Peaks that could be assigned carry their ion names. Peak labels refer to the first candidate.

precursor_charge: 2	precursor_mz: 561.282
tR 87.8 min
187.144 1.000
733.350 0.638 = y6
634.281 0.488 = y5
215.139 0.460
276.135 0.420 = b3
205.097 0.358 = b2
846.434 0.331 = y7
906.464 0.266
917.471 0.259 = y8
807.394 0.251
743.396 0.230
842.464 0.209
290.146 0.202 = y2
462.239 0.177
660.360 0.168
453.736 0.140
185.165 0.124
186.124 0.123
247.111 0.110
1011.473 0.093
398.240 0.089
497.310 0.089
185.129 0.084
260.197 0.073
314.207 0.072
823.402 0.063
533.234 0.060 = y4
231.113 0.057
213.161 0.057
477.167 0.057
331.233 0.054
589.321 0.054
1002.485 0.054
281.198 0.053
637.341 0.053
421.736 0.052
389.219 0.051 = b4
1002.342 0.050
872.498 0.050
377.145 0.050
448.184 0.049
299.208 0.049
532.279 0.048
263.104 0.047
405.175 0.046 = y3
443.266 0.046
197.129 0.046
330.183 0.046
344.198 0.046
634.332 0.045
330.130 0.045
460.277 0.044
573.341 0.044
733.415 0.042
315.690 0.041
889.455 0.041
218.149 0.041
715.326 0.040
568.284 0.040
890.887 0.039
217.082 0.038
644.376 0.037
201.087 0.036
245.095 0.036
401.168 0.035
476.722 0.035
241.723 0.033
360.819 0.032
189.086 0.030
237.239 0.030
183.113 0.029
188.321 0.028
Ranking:
1) GFALVTQDDR 0.99
Calculated monoisotopic mass: 1120.5513 Da; Matched intensity: 33%; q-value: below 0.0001; Protein: Exodeoxyribonuclease 7 large subunit (xseA, Q8KBF9); Protein positions: 360-369; Precursor neutral mass: 1120.549 Da; Order not fixed by the main ion series: G1-F2, D9-R10
Another precursor seems to contribute: TLVM(+15.99)AEEALK, charge 2, m/z 560.80; its peaks: b2 215.139, y2 260.197, b3 314.207, y3 331.233, y4 460.277, b5 532.279, y5 589.321, y6 660.360, y7 807.394, y8 906.464

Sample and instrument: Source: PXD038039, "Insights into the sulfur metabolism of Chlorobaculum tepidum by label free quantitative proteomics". The sample is from Chlorobaculum tepidum TLS. Sample details: material: whole cell lysate; time: 40 hours post incubation. Cleaved with trypsin. Fragmentation technique: HCD.